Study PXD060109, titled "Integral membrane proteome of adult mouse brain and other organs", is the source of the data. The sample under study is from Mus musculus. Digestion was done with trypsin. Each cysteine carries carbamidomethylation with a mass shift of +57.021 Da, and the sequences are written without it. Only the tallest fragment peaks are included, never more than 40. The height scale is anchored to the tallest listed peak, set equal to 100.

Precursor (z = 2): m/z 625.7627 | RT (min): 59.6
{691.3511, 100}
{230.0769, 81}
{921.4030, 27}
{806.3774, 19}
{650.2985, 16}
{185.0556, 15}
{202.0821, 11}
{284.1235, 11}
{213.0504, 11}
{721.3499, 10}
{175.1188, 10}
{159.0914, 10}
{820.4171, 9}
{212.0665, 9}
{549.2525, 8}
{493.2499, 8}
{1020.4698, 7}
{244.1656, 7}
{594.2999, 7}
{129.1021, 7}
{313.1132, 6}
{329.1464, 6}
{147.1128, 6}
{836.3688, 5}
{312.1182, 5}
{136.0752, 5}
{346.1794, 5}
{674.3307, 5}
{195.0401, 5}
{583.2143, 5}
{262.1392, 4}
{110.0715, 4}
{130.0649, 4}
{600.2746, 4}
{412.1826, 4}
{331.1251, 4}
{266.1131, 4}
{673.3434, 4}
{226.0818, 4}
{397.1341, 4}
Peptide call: (-17.03)-QDSTWTSAEDK (good)
Modifications: cyclisation to pyroglutamate on the N-terminus
Formula: C52H75N13O23
Calculated monoisotopic mass: 1249.5099 Da
Error: +0.8 ppm
Intensity explained: 12%
Bond coverage: 4 of 10
Source protein: Complement component receptor 1-like protein (Cr1l, Q64735)
Neutral mass: 1249.511 Da
Residues whose order the peaks leave open: Q1-W5, S7-E9
Explained peaks:
147.1128: y1
262.1392: y2
549.2525: y5
650.2985: y6
129.1021: y1-H2O
397.1341: b4-H2O
583.2143: b5-H2O
159.0914: immonium W